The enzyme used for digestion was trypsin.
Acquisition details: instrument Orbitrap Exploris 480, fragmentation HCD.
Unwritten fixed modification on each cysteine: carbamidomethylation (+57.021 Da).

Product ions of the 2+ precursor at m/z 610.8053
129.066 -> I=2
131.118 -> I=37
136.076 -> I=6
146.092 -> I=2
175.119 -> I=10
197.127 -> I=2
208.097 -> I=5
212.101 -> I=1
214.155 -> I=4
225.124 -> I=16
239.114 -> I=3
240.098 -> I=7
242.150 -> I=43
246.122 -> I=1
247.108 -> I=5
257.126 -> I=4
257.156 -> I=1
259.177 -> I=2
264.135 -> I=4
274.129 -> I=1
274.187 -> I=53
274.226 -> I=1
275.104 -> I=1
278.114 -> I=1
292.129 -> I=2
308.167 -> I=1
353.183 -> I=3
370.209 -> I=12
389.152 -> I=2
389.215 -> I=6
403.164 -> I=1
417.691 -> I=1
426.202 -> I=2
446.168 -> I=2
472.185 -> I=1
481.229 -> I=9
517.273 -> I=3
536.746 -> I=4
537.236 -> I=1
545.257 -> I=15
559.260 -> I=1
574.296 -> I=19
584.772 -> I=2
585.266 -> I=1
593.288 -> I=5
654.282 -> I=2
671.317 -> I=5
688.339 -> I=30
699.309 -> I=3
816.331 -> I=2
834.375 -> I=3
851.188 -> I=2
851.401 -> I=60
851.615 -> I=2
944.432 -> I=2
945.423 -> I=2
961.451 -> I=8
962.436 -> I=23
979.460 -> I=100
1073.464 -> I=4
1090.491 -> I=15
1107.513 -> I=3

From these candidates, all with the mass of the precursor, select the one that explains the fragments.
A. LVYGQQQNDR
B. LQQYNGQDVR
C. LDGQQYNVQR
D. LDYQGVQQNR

LQQYNGQDVR, listed as B. Tally of matched b and y ions: 2 for A, 12 for B, 2 for C and 2 for D.

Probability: 99%
Annotation: 136.076 Y immonium | 175.119 y(1) | 214.155 a(2) | 225.124 b(2)-NH3 | 242.150 b(2) | 257.126 int(QQ) | 264.135 int(QY-CO) | 274.187 y(2) | 278.114 int(YN) | 292.129 int(QY) | 353.183 b(3)-NH3 | 370.209 b(3) | 389.215 y(3) | 417.691 y(7)-NH3++ | 426.202 y(7)++ | 481.229 y(8)-H2O++ | 517.273 y(4) | 545.257 y(9)-H2O++ | 574.296 y(5) | 671.317 y(6)-NH3 | 688.339 y(6) | 834.375 y(7)-NH3 | 851.401 y(7) | 961.451 y(8)-H2O | 962.436 y(8)-NH3 | 979.460 y(8) | 1090.491 y(9)-NH3 | 1107.513 y(9)